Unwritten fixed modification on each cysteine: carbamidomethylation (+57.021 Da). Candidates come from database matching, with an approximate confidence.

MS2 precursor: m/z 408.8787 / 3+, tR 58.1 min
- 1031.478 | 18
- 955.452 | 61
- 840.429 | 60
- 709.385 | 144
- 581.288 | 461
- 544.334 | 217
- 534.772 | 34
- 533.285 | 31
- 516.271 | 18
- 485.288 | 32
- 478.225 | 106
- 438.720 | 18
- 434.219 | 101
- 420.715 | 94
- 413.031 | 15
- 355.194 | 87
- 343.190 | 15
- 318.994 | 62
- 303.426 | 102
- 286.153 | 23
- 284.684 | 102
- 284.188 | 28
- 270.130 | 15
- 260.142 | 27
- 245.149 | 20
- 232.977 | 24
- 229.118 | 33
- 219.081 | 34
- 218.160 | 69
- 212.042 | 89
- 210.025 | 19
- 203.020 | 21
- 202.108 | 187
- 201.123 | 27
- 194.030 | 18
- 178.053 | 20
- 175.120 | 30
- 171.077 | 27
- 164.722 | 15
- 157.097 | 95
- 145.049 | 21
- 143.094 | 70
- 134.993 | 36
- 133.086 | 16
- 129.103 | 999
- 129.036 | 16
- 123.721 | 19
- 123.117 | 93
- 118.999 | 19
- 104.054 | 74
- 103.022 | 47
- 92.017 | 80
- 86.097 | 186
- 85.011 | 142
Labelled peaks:
* 175.120 = y1 +R
* 434.219 = y3 +MQ
* 581.288 = y4 +F
* 709.385 = y5 +K
* 355.194 = y5^2
* 840.429 = y6 +M
* 420.715 = y6^2
* 955.452 = y7 +D
* 478.225 = y7^2
* 534.772 = y8^2 +L
* 157.097 = b2 +GV
* 286.153 = y2-NH3
* 129.103 = a2
* 201.123 = int. LD-CO
* 229.118 = int. LD
* 260.142 = int. MK
* 86.097 = immonium L/I
* 104.054 = immonium M
Assignment: GVLDMKFMQR (confident, 99%)
Chemical formula: C53H89N15O14S2
Mass error: -1.0 ppm
Share of listed intensity explained: 60%
Cleavages seen: 7 of 9
Neutral mass: 1223.614 Da

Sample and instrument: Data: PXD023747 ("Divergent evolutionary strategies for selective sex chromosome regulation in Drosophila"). The analysed material came from Drosophila virilis. Conditions of this sample: treatment: FLAG-only control pull-down; extract: anti-FLAG affinity purification, on-bead tryptic digest. Proteolysis was carried out with trypsin. Fragmentation by HCD; spectra measured on Q Exactive HF.